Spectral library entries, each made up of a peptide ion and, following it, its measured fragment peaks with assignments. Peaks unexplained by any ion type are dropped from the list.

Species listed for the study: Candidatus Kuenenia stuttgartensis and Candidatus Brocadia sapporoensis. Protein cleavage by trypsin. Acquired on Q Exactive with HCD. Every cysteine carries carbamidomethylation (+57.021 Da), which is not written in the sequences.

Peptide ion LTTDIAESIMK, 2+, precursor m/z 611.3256
86.097: 100 immonium L/I
102.056: 10 immonium E
104.054: 6 immonium M
129.103: 28 y1-H2O
130.087: 10 y1-NH3
147.113: 14 y1
157.134: 3 int IA-CO
173.129: 3 int SI-CO
183.114: 3 int SI-H2O
185.093: 4 int TT-H2O
185.129: 3 int IA
187.145: 22 a2
197.129: 9 b2-H2O
201.124: 11 int SI
203.104: 3 int TT
215.140: 12 b2
217.083: 4 int TD
229.120: 3 int DI
278.154: 9 y2
318.130: 3 int TTD
330.168: 3 int TDI
401.206: 3 int TDIA
478.272: 7 y4
607.319: 4 y5
678.352: 10 y6
791.436: 5 y7
906.464: 5 y8
1007.512: 6 y9
Probability: 0.99

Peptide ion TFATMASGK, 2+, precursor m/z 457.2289
74.061: 30 a1
84.082: 86 immonium K-NH3
104.054: 12 immonium M
120.081: 85 immonium F
129.103: 95 y1-H2O
130.087: 27 y1-NH3
147.113: 36 y1
204.135: 16 y2
221.129: 100 a2
249.123: 14 b2
291.167: 20 y3
362.206: 14 y4
493.243: 7 y5
594.292: 8 y6
665.332: 17 y7
Probability: 0.99

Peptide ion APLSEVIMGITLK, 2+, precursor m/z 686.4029
102.056: 13 immonium E
104.054: 21 immonium M
129.103: 100 y1-H2O
130.087: 23 y1-NH3
141.103: 47 a2
147.113: 37 y1
169.098: 53 b2
260.198: 14 y2
282.182: 7 b3
298.178: 8 int PLS
361.247: 15 y3
531.356: 12 y5
662.396: 12 y6
775.478: 12 y7
1090.623: 23 y10
Probability: 0.99

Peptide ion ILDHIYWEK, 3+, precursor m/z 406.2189
86.097: 100 immonium L/I
102.056: 4 immonium E
110.072: 17 immonium H
129.103: 20 y1-H2O
130.087: 14 y1-NH3
136.076: 33 immonium Y
147.113: 20 y1
159.092: 8 immonium W
199.181: 6 a2
223.156: 4 int HI-CO
225.100: 2 int DH-CO
227.176: 1 b2
240.135: 2 b4²⁺
249.161: 18 int IY-CO
251.151: 4 int HI
253.094: 8 int DH
258.146: 5 y2-H2O
276.159: 3 y2
277.156: 11 int IY
322.158: 1 int YW-CO
350.152: 2 int YW
366.178: 11 int LDH
438.226: 4 y6²⁺
451.269: 2 a4
462.236: 3 y3
479.260: 2 b4
495.741: 2 y7²⁺
625.301: 5 y4
738.385: 4 y5
Probability: 0.99